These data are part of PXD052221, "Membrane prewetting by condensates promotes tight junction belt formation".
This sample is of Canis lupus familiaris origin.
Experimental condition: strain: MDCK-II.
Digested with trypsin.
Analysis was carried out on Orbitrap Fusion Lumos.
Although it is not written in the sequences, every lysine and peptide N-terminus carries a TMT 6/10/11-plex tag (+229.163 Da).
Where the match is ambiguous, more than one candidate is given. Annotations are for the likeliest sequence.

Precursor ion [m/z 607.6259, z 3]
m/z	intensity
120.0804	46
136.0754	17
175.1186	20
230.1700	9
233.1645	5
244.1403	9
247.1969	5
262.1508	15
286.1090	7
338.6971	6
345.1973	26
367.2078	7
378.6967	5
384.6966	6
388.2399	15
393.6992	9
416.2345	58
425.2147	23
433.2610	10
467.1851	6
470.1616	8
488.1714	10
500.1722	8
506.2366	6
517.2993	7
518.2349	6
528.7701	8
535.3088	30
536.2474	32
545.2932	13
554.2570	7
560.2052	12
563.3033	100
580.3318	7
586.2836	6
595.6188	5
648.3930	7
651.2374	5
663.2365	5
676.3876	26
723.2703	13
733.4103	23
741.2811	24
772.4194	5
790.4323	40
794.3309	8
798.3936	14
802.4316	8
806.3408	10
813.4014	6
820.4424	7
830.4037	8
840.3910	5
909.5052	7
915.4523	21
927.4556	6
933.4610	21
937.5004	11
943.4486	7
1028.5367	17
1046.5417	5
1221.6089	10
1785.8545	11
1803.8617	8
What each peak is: 175.1186: y1, 262.1508: y2, 425.2147: y3, 741.2811: y5, 345.1973: b1, 416.2345: b2, 563.3033: b3, 676.3876: b4, 733.4103: b5, 820.4424: b6, 244.1403: y2-18, 560.2052: y4-18, 723.2703: y5-18, 545.2932: b3-18, 802.4316: b6-18, 388.2399: a2, 535.3088: a3, 648.3930: a4, 120.0804: imm F, 136.0754: imm Y, 230.1700: tag ion
Possible peptides:
- DAFLGSFLYEYSR, carrying an aluminium ion in place of three protons (+23.958 Da) at an undetermined site	probable
From protein: Albumin (ALB, P02769)
Location: 347-359
Taxon: Bos taurus
Precursor neutral mass: 1819.856 Da